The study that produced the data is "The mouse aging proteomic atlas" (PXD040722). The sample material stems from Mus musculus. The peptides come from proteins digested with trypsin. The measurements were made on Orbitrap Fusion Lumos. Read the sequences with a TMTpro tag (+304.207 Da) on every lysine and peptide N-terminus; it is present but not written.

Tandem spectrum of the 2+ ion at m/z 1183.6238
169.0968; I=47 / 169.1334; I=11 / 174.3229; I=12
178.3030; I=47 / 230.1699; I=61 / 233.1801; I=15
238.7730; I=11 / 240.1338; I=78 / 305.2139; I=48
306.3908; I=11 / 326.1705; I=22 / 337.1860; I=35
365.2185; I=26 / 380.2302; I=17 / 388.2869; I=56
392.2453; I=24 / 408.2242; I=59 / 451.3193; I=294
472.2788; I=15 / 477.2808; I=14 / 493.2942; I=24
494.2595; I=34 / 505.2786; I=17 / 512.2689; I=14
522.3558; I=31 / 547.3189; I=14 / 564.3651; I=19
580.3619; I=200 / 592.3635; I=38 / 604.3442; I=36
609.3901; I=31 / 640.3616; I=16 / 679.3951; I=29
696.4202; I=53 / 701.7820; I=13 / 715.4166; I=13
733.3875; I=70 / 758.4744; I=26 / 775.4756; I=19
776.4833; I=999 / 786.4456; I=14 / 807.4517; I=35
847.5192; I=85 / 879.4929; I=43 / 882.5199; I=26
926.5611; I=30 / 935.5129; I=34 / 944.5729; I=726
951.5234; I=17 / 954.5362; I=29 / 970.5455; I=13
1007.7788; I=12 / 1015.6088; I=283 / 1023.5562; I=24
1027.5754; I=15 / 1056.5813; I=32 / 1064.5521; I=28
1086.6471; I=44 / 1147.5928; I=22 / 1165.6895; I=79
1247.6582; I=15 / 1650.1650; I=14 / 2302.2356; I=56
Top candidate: STVSGAQEM[Oxidation]VSSSVSSAK
Estimated confidence: almost certain, 99%
Molecular formula: C85[13C]14H170N22[15N]4O37S
Calculated monoisotopic mass: 2365.2292 Da
Precursor mass error: +1.6 ppm
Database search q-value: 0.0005
Protein match: Perilipin-3 (Plin3, Q9DBG5)
Protein positions: 127-144
Protein's organism: Mus musculus
Precursor neutral mass: 2365.233 Da
Residues the ladder does not order: G5-A6, M9-V10, S13-V14
Peaks accounted for: 305.2139 cleaved tag, 392.2453 b1, 451.3193 y1, 493.2942 b2, 522.3558 y2, 564.3651 a3, 592.3635 b3, 609.3901 y3, 679.3951 b4, 696.4202 y4, 807.4517 b6, 882.5199 y6, 935.5129 b7, 1056.5813 y8, 1064.5521 b8, 1147.5928 b9-64